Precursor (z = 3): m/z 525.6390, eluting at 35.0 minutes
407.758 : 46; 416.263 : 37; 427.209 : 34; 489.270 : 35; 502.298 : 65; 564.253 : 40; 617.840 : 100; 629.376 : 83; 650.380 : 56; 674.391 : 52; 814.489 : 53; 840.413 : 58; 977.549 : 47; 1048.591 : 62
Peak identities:
y4 416.26
y6 629.38
y7 814.49
y8 977.55
y9 1048.59
y12^2+ 674.39
Peptide call: NLLSVAYK[Carbamidomethyl]NVIGAR (high, 90%)
Mods: carbamidomethylation on K8; Chemical formula: C70H119N21O20; Calculated monoisotopic mass: 1573.8940 Da; Explained intensity: 44%; Bond coverage: 6 of 13; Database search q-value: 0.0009; Observed mass: 1573.895 Da; Residues whose order the peaks leave open: N1-L2, L3-V5, N9-V10, I11-R14

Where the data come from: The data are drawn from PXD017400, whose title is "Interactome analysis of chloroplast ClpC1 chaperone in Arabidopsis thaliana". The sample comes from Arabidopsis thaliana. Sample details: material: rosette leaf, StrepTactin affinity eluate. Proteins were digested with trypsin. The mass spectrometer used for acquisition was Q Exactive.